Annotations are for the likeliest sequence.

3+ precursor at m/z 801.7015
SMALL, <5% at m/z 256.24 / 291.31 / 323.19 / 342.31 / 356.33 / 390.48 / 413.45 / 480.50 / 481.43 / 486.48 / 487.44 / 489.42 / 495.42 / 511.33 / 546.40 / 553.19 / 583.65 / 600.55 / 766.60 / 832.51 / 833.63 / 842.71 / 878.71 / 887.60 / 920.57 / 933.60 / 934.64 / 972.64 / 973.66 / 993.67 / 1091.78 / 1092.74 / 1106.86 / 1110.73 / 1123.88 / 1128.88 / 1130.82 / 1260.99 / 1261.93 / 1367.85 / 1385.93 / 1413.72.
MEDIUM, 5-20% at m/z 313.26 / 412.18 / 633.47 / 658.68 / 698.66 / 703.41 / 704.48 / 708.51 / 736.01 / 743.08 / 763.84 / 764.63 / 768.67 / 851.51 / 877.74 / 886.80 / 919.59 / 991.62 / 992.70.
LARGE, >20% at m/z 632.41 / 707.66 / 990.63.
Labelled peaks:
707.66 → y(14)^2 or b(13)^2
990.63 → y(10) or b(9)
632.41 → y(6)
886.80 → b(17)^2
698.66 → b(13)-18^2 or y(14)-18^2
703.41 → y(7)
919.59 → y(9)
658.68 → y(13)^2
313.26 → b(3)-17
743.08 → b(14)^2
704.48 → y(7)+i
832.51 → y(8)
1091.78 → y(11)
Suggested sequence: (cam)-GSKSEDSELPPQTASEAPSEGSR [doubtful, 20%]; alternatively GSKSED(cam)SELPPQTASEAPSEGSR [doubtful, 15%]; alternatively GSKSEDSE(cam)LPPQTASEAPSEGSR [doubtful, 15%]; alternatively GSKSE(cam)DSELPPQTASEAPSEGSR [doubtful, 10%]
The doubt is over which residue is modified.

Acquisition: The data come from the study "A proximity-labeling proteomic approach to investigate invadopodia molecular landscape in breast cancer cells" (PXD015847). Organism of origin: Homo sapiens. Experimental condition: strain: MDA-MB-231; material: cells; extract: avidin pulldown of biotinylated proteins. Peptides were produced with trypsin as the protease. MS/MS acquired on LTQ Orbitrap Velos. Low-resolution MS/MS; allow 0.5 m/z on fragment masses.